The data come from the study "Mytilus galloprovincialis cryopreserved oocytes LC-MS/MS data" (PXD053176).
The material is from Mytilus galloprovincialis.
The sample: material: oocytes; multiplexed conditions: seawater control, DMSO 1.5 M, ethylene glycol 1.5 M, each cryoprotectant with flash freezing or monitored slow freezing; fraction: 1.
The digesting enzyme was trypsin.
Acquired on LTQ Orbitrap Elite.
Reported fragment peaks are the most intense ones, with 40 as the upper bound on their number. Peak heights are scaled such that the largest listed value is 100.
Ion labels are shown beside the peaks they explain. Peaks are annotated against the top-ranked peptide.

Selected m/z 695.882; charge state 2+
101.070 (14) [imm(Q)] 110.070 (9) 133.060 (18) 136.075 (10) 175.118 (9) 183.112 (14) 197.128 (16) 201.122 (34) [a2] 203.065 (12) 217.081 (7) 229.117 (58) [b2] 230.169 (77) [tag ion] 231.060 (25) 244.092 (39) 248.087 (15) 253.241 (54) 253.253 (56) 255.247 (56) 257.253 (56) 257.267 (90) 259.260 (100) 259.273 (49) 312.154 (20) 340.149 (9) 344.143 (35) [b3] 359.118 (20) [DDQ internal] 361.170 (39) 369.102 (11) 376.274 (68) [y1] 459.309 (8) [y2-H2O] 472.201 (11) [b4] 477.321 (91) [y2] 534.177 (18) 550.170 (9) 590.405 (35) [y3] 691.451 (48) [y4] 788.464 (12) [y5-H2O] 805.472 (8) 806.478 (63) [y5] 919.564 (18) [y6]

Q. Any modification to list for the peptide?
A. Yes, the peptide has a TMT 6/10/11-plex tag on K10.

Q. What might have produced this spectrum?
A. LDDQIDTLTK[TMT6plex]
Confidence in the match: confident
Alternatives: n/a